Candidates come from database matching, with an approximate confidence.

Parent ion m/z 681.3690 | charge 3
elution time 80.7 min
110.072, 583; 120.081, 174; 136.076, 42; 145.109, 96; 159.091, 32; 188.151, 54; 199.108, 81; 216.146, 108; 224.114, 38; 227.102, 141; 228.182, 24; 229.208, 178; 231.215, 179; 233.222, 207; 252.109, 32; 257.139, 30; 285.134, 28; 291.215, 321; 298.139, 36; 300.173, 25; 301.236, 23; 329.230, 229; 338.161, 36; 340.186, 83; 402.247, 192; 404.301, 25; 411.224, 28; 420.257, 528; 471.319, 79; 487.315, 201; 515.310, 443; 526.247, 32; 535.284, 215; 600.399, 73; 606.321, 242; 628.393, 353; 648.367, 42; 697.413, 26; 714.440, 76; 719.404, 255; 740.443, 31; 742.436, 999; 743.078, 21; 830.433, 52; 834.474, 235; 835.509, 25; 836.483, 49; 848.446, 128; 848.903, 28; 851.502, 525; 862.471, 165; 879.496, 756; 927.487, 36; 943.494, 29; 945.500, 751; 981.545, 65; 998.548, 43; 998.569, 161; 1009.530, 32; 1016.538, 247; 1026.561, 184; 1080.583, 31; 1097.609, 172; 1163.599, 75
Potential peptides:
1. (itraq4)-ALWINHFAPELADEK(itraq4) 0.99
Modifications: an iTRAQ 4-plex tag on the N-terminus and an iTRAQ 4-plex tag on K15 | Molecular formula: C90[13C]6H144N22[15N]2O25 | Theoretical neutral mass: 2041.0876 Da | Mass error: -1.2 ppm | Bonds covered: 14 of 14 | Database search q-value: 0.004 | Peptide ends: one end was not made by the enzyme
Labelled peaks: [(110.072, "Imm-H"), (120.081, "Imm-F"), (145.109, "whole tag"), (159.091, "Imm-W"), (188.151, "a1"), (199.108, "int(PE-CO)"), (216.146, "b1"), (224.114, "int(NH-CO)"), (227.102, "int(PE)"), (252.109, "int(NH)"), (257.139, "int(HF-CO)"), (285.134, "int(HF)"), (291.215, "y1"), (298.139, "int(APE)"), (301.236, "a2"), (329.230, "b2"), (340.186, "int(PEL)"), (402.247, "y2-H2O"), (411.224, "int(APEL)"), (420.257, "y2"), (487.315, "a3"), (515.310, "b3"), (526.247, "int(PELAD)"), (535.284, "y3"), (600.399, "a4"), (606.321, "y4"), (628.393, "b4"), (714.440, "a5"), (719.404, "y5"), (742.436, "b5"), (830.433, "y6-H2O"), (848.446, "y6"), (851.502, "a6"), (862.471, "b6-NH3"), (879.496, "b6"), (927.487, "y7-H2O"), (945.500, "y7"), (998.569, "a7"), (1009.530, "b7-NH3"), (1016.538, "y8"), (1026.561, "b7"), (1080.583, "b8-NH3"), (1097.609, "b8"), (1163.599, "y9")]

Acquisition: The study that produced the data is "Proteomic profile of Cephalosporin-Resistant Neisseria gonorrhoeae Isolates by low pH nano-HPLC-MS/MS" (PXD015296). Material from Neisseria gonorrhoeae was analysed. The study compares the whole-cell proteomes of three extended-spectrum cephalosporin-resistant Neisseria gonorrhoeae clinical isolates with the susceptible reference strain ATCC 49226 to explore resistance mechanisms. All four strains were labelled with iTRAQ 4plex, mixed, and fractionated by high-pH reversed-phase chromatography before low-pH nano-LC-MS/MS. The sample: material: cells; medium: GC agar; time: 20 h growth; extract: whole-cell lysate, tryptic peptides; itraq channels: reference strain ATCC 49226 (114) and three cephalosporin-resistant clinical isolates (115, 116, 117). Enzymatic digestion was performed using trypsin. The experiment used Q Exactive as its mass spectrometer.